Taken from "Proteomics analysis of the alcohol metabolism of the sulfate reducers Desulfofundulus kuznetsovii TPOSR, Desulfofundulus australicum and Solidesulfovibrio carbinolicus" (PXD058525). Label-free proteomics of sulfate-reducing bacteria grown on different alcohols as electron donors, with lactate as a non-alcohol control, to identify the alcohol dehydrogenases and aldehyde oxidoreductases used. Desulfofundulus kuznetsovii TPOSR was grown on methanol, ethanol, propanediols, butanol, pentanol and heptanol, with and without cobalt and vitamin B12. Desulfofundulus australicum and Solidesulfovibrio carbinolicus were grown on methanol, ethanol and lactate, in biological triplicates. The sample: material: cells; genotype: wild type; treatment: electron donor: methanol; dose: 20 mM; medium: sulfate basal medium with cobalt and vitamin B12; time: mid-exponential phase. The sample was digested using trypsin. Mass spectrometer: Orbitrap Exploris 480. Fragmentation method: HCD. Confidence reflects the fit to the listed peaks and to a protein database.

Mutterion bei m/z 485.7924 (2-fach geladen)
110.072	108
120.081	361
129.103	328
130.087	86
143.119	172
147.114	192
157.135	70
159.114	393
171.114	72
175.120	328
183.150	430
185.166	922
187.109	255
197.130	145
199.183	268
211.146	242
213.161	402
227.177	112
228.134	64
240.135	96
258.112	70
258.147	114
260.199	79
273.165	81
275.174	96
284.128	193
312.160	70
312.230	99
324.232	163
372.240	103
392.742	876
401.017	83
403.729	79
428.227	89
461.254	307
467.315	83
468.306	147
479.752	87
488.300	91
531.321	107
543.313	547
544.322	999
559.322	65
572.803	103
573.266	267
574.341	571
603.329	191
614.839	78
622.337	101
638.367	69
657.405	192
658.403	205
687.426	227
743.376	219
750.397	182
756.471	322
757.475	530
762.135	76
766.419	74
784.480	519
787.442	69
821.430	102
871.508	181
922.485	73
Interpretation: VSPILWQK (confident, 99%)
Mods: none | Chemical formula: C47H75N11O11 | Mass error: +5.7 ppm | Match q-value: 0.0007 | Neutral mass: 969.570 Da | Residues whose order the peaks leave open: none
Peak identities:
y6²⁺: 392.742
y4: 574.341
y6: 784.480
a2: 159.114
y1-H2O: 129.103
y3: 461.254
b2: 187.109
y5: 687.426
y1: 147.114
y7: 871.508
internal PIL: 324.232
y2-NH3: 258.147
y2: 275.174
y1-NH3: 130.087
internal PILWQ: 638.367